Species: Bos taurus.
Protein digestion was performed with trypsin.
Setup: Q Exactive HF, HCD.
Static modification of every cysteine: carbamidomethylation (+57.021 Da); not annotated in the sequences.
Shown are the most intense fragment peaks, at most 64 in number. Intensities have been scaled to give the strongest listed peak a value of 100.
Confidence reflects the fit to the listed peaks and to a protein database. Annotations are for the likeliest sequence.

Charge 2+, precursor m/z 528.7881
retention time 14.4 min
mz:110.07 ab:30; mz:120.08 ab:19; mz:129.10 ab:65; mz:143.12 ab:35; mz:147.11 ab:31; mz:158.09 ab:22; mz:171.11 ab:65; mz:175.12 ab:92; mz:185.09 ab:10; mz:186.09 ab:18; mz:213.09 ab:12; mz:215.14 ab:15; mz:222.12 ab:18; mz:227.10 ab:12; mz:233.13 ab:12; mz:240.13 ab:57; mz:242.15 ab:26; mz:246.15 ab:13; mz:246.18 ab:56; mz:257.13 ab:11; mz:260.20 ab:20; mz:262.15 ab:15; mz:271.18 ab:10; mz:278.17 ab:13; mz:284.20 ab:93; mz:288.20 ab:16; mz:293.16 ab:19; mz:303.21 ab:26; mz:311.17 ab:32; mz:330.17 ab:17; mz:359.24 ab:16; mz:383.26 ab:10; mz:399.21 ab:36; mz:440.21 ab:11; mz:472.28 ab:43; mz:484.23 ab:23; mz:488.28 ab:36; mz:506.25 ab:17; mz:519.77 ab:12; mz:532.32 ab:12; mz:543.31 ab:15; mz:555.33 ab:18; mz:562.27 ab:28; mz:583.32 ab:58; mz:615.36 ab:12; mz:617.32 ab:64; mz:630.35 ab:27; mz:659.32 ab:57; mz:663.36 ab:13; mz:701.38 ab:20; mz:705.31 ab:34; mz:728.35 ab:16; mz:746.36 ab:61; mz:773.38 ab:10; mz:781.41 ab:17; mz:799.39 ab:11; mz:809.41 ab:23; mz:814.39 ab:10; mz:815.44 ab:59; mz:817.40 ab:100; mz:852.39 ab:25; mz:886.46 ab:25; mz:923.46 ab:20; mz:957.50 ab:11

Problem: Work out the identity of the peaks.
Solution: 147.11 [y1 +K], 260.20 [y2 +L], 472.28 [y4 +PD], 543.31 [y5 +A], 630.35 [y6 +S], 701.38 [y7 +A], 886.46 [y9 +AN], 957.50 [y10 +A], 171.11 [b2 +VA], 242.15 [b3 +A], 129.10 [y1-18], 399.21 [y8-18^2], 143.12 [a2], 257.13 [internal AAN]

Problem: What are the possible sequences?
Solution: VAANASAPDLK 0.99
Likely interfering peptide: TDRPLPENPYHSR, 3+, precursor 527.93. Ions: 175.12 [y1], 262.15 [y2], 562.27 [y4], 583.32 [b5], 659.32 [y5], 923.46 [b8]